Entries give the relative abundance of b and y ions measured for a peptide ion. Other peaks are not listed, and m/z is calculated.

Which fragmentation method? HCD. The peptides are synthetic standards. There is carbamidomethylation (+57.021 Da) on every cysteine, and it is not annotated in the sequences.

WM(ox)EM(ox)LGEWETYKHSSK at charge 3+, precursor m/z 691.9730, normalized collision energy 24
147.113	11	y1
234.145	5	y2
321.177	8	y3
334.122	24	b2
375.201	2	y6^2
425.725	12	y7^2
458.236	12	y4
463.165	4	b3
490.246	5	y8^2
583.285	18	y9^2
586.331	6	y5
647.807	5	y10^2
676.318	26	y11^2
723.284	6	b5
732.859	17	y12^2
749.394	8	y6
806.377	21	y13^2
850.442	16	y7
870.898	100	y14^2
909.348	7	b7
944.416	38	y15^2
964.403	7	b15^2
979.484	9	y8
1165.564	6	y9

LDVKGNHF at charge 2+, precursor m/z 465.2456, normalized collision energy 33
166.086	44	y1
229.118	66	b2
301.656	24	y5^2
303.145	53	y2
328.187	10	b3
351.190	72	y6^2
382.706	14	b7^2
408.704	38	y7^2
474.210	95	y4
602.305	100	y5
701.373	62	y6
764.405	14	b7
816.400	46	y7

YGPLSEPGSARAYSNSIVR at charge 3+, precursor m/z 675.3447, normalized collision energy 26
175.119	1	y1
221.092	5	b2
318.145	8	b3
431.229	5	b4
518.261	2	b5
640.839	1	y12^2
647.304	5	b6
689.365	78	y13^2
753.887	35	y14^2
797.403	100	y15^2
853.945	22	y16^2
902.471	16	y17^2
930.982	19	y18^2